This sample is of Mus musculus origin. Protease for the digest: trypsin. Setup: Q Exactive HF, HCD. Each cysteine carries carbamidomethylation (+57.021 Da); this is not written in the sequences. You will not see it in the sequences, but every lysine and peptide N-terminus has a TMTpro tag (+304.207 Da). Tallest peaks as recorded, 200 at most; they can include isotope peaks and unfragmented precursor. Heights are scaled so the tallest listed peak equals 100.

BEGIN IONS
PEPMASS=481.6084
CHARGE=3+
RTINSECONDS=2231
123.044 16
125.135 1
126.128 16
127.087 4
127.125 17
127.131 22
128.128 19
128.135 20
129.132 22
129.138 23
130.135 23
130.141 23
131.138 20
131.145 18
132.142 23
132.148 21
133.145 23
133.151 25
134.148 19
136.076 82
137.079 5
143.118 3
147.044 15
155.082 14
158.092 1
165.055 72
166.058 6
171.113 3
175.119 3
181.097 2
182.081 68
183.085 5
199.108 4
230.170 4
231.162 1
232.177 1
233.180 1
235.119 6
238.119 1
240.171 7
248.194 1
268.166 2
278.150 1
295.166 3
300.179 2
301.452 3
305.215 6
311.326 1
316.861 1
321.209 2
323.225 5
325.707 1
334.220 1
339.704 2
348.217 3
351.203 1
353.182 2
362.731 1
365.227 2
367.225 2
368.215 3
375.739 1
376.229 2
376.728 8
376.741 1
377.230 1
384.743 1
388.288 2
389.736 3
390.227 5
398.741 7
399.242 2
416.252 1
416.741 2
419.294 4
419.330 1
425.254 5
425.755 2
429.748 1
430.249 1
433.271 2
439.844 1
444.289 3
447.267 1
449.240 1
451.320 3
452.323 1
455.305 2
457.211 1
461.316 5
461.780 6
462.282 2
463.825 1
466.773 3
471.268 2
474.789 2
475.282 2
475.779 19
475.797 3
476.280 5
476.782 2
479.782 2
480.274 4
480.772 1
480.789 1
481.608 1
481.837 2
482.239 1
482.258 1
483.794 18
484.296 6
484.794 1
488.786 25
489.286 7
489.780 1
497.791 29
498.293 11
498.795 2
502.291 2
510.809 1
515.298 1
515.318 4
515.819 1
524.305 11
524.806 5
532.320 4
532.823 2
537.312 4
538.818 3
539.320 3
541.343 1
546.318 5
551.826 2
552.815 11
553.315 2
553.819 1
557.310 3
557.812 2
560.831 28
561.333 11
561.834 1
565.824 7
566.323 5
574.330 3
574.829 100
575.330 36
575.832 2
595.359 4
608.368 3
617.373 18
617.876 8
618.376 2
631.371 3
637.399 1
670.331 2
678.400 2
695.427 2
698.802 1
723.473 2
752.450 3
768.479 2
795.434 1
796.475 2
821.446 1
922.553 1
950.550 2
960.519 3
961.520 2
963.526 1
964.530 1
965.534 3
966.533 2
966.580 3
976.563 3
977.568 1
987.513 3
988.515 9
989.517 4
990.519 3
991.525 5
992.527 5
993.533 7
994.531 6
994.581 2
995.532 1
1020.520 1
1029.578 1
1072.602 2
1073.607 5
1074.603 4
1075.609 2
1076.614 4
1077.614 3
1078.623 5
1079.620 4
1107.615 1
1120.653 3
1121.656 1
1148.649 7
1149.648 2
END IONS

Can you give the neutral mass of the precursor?
Take the m/z, subtract 1.00728, multiply what remains by 3, and you get 1441.803 Da.

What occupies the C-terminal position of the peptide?
Y, tyrosine.

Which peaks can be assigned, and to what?
| m/z | ion |
|---|---|
| 182.08 | y1 |
| 295.17 | y2 |
| 449.24 | y4 |
| 461.32 | b1 |
| 231.16 | b1^2+ |
| 695.43 | b3 |
| 348.22 | b3^2+ |
| 796.48 | b4 |
| 398.74 | b4^2+ |
| 447.27 | b5^2+ |
| 994.58 | b6 |
| 497.79 | b6^2+ |
| 546.32 | b7^2+ |
| 1148.65 | b8 |
| 574.83 | b8^2+ |
| 631.37 | b9^2+ |
| 541.34 | b2-NH3 |
| 678.40 | b3-NH3 |
| 339.70 | b3-NH3^2+ |
| 389.74 | b4-H2O^2+ |
| 390.23 | b4-NH3^2+ |
| 976.56 | b6-H2O |
| 488.79 | b6-H2O^2+ |
| 537.31 | b7-H2O^2+ |
| 565.82 | b8-H2O^2+ |
| 768.48 | a4 |
| 966.58 | a6 |
| 1120.65 | a8 |
| 481.61 | prec^3+ |
| 127.09 | int(PG-CO) |
| 143.12 | int(GI-CO) |
| 155.08 | int(PG) |
| 171.11 | int(GI) |
| 181.10 | int(TP-H2O) |
| 199.11 | int(TP) |
| 235.12 | int(PH) |
| 268.17 | int(PGI) |
| 353.18 | int(PTPG) |
| 136.08 | Y immonium |
| 305.22 | whole tag |
| 126.13 | reporter |
| 127.13 | reporter |
| 127.13 | reporter |
| 128.13 | reporter |
| 128.14 | reporter |
| 129.13 | reporter |
| 129.14 | reporter |
| 130.14 | reporter |
| 130.14 | reporter |
| 131.14 | reporter |
| 131.15 | reporter |
| 132.14 | reporter |
| 132.15 | reporter |
| 133.15 | reporter |
| 133.15 | reporter |
| 134.15 | reporter |
| 137.08 | Y immonium 13C |
| 183.09 | y1 13C |
| 399.24 | b4^2+ 13C |
| 489.29 | b6-H2O^2+ 13C |
| 498.29 | b6^2+ 13C |
| 498.80 | b6^2+ 13C2 |
| 566.32 | b8-H2O^2+ 13C |
| 575.33 | b8^2+ 13C |
| 575.83 | b8^2+ 13C2 |
| 977.57 | b6-H2O 13C |
| 1121.66 | a8 13C |
| 1149.65 | b8 13C |

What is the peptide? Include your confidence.
RPHTPTPGIY, almost certain, 99%

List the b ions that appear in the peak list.
b1, b3, b4, b5, b6, b7, b8 and b9.

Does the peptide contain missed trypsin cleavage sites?
The peptide contains none.

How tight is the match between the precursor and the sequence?
With a calculated m/z of 481.6074, the error comes to +2.2 ppm.

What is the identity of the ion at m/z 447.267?
The ion b5^2+ accounts for m/z 447.267: the first 5 residues (RPHTP), charge 2+.